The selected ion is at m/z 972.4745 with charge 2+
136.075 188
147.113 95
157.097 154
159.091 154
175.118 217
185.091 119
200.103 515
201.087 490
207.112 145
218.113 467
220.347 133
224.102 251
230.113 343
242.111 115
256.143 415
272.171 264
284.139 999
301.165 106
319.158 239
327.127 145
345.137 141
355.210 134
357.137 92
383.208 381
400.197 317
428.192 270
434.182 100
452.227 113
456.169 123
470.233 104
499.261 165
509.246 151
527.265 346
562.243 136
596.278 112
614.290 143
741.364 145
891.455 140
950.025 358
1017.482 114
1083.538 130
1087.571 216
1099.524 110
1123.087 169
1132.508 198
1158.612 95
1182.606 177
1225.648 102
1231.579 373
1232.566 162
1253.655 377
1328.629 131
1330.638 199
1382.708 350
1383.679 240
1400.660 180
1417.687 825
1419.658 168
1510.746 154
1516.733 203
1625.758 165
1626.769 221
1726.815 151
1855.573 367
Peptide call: GSPWVSVVDRVAEQDTQA
Reliability: secure, 99%
PTMs: none
Molecular formula: C83H130N24O30
Calculated monoisotopic mass: 1942.9385 Da
Intensity explained: 69%
Bonds covered: 14 of 17
Protein: DNA-3-methyladenine glycosylase (MPG, P29372)
Order not shown by the fragments: G1-P3, Q17-A18
What each peak is:
284.139 → int. PW
1417.687 → y13
200.103 → y2-H2O
201.087 → y2-NH3
218.113 → y2
256.143 → int. PW-CO
1253.655 → b12
1231.579 → y11
1382.708 → b13
527.265 → b5
230.113 → int. TQ
428.192 → b4
224.102 → b3-H2O
319.158 → y3
1626.769 → b15 isotope
1516.733 → y14
1330.638 → y12
1132.508 → y10
1400.660 → y13-NH3
1182.606 → b11
499.261 → a5
1625.758 → b15
157.097 → int. SP-CO
1510.746 → b14
159.091 → immonium W
509.246 → y9^2+
1726.815 → b16
327.127 → int. QDT-H2O
614.290 → b6
345.137 → int. QDT
891.455 → y16-H2O^2+
562.243 → y5
1083.538 → b10
185.091 → int. SP
242.111 → b3
1017.482 → y9
596.278 → b6-H2O
470.233 → int. SPWV
1225.648 → a12
434.182 → y4

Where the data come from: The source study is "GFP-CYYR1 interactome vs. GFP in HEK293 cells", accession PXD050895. Species sampled: Homo sapiens. Conditions of this sample: strain: HEK293; material: cell lysate; extract: GFP-Trap affinity pull-down. The proteins were cleaved with trypsin. Run on Q Exactive HF-X, fragmented with HCD.